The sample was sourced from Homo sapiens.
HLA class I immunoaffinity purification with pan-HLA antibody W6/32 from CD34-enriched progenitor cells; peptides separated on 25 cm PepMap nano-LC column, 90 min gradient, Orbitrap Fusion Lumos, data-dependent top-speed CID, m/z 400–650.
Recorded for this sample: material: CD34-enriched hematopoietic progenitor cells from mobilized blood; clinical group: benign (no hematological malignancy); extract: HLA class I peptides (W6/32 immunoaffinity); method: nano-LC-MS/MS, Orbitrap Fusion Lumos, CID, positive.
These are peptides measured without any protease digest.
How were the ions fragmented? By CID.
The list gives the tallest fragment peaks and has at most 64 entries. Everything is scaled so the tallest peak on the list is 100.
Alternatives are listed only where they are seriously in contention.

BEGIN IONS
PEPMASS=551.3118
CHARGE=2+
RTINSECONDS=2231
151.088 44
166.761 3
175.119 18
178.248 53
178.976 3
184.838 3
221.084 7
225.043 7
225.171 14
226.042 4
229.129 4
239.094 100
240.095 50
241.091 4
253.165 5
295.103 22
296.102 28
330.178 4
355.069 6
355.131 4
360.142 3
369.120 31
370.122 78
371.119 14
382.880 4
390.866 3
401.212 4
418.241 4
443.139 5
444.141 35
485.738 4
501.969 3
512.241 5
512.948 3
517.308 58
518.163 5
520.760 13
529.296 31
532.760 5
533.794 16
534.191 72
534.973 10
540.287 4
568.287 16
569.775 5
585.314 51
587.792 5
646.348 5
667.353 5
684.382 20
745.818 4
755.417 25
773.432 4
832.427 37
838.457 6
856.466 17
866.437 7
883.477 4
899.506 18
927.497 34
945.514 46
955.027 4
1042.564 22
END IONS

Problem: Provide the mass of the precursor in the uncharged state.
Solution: 1100.609 Da [(m/z − 1.00728) × 2].

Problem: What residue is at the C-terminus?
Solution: Arginine [R].

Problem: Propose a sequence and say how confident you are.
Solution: RLWEVATAR (near certain, 99%)

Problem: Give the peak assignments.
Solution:
* 175.12 = y_1
* 229.13 = y_2-NH3
* 253.17 = b_2-NH3
* 330.18 = y_3-NH3
* 401.21 = y_4-NH3
* 418.24 = y_4
* 517.31 = y_5
* 568.29 = b_4-NH3
* 585.31 = b_4
* 646.35 = y_6
* 667.35 = b_5-NH3
* 684.38 = b_5
* 755.42 = b_6
* 832.43 = y_7
* 838.46 = b_7-H2O
* 856.47 = b_7
* 899.51 = a_8
* 927.50 = b_8
* 945.51 = y_8

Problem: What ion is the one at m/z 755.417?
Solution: The peak at m/z 755.417 is b_6: the first 6 residues (RLWEVA), charge 1+.

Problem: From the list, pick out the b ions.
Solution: b4, b5, b6, b7 and b8.

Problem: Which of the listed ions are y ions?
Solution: y1, y4, y5, y6, y7 and y8.

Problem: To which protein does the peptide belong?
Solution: Ribosome biogenesis protein BOP1 (BOP1, Q14137), residues 438 to 446.